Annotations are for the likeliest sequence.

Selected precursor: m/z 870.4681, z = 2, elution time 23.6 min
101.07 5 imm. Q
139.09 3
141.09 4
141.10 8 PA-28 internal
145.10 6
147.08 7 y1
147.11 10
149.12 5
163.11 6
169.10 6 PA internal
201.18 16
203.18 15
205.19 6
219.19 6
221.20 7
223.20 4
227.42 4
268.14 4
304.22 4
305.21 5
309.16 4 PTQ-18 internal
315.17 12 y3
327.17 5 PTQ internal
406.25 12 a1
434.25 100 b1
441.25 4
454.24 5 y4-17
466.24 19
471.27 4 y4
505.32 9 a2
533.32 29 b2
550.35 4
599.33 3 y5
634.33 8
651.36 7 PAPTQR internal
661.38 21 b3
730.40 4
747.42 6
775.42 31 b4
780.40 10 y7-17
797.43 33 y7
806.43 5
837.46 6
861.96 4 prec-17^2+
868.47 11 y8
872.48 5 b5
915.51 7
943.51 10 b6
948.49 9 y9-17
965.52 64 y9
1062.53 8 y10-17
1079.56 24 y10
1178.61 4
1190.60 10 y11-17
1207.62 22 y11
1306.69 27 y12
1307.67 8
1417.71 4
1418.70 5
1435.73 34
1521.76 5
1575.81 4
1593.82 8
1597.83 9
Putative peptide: [iTRAQ8plex]-EVQNPAPTQRPAQ [0.99]
Theoretical neutral mass: 1738.9269 Da
Cleavages seen: 10 of 12
Source protein: Large ribosomal subunit protein mL43 (MRPL43, A0A452FTE4)
Residues: 147-159
Measured neutral mass: 1738.922 Da
Order taken from the database: P7-T8, P11-A12

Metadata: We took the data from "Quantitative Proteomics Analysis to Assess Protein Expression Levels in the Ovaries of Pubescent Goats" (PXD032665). Biological source: Capra hircus. The protease here was trypsin. What were the spectra measured on? Q Exactive HF.